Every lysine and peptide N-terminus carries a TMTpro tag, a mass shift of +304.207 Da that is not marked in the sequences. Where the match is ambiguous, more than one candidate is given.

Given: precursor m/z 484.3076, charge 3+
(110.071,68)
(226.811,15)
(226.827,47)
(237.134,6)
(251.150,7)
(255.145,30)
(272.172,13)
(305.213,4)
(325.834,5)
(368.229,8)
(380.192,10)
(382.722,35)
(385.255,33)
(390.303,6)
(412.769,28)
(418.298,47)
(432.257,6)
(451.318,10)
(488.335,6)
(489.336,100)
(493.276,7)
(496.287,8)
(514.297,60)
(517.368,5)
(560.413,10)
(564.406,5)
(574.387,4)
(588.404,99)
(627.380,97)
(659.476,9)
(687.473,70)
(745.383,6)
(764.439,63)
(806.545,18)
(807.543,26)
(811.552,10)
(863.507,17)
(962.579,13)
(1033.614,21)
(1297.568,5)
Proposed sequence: LAVVHLELPR - uncertain, 50%; or LAVVHLEIPR - uncertain, 50%
Assignments, assuming the first:
b2: 489.336
b3: 588.404
y5: 627.380
b4: 687.473
H immonium: 110.071
y6: 764.439
y4: 514.297
b1: 418.298
y6++: 382.722
y3: 385.255
y2-NH3: 255.145
b5++: 412.769
y9: 1033.614
y7: 863.507
y2: 272.172
y8: 962.579
a3: 560.413
internal-HLE: 380.192
a4: 659.476
y4-H2O: 496.287
y3-NH3: 368.229
internal-HLEL: 493.276
internal-HL: 251.150
a1: 390.303
y7++: 432.257
internal-VH: 237.134
cleaved tag: 305.213

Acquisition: The origin of the sample is Bdellovibrio bacteriovorus HD100. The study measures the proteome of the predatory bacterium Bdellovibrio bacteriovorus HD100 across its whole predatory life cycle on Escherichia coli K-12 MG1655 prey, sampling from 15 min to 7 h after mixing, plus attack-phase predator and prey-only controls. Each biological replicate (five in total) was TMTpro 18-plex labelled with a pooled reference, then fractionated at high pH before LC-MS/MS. Experimental condition: strain: HD100 and K-12 MG1655; material: cell pellet; genotype: wild type; medium: Ca/HEPES buffer. The enzyme used for digestion was trypsin. The peptides were measured on Orbitrap Fusion Lumos.